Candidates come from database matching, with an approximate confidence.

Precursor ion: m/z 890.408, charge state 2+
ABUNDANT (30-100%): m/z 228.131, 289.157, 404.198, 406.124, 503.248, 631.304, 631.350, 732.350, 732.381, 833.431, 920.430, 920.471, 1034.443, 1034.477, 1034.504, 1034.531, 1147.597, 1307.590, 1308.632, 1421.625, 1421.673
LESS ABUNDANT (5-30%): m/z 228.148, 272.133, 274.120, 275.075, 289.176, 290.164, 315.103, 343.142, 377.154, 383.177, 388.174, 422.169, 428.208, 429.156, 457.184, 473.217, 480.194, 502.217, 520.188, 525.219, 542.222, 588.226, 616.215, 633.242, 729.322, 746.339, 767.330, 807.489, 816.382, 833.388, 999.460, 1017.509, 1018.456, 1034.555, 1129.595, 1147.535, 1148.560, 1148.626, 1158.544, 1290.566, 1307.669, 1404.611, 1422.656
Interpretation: INMNC[Carbamidomethyl]INSTTGAVDNR
Reliability: secure
Alternatives: n/a
Mods: carbamidomethylation on C5
Molecular formula: C69H118N24O27S2
Explained intensity: 36%
Cleavages seen: 11 of 15
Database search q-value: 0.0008
Observed mass: 1778.801 Da
Stretches of unproven order: I1-N2, G11-A12, V13-D14, N15-R16
Ion assignments:
228.13 → b2
272.13 → y2-NH3
289.16 → y2
473.22 → b4
503.25 → y4
616.22 → b5-NH3
631.30 → y6
633.24 → b5
732.35 → y7
746.34 → b6
816.38 → y8-NH3
833.39 → y8
920.43 → y9
1034.48 → y10
1147.54 → y11
1290.57 → y12-NH3
1307.59 → y12
1404.61 → y13-NH3
1421.63 → y13

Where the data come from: Descriptive proteome analysis of the venom of the wasp Vespa mandarinia, alongside peptidome and metabolome analyses, to catalogue venom proteins, toxic peptides and bioactive metabolites. This dataset has a single proteomics run and no comparison groups. Recorded for this sample: organism: Vespa mandarinia; material: venom sac (female wasp); extract: acetone-precipitated protein, SDS-PAGE in-gel tryptic digest. The protease used was trypsin. Spectrometer: TripleTOF 5600+.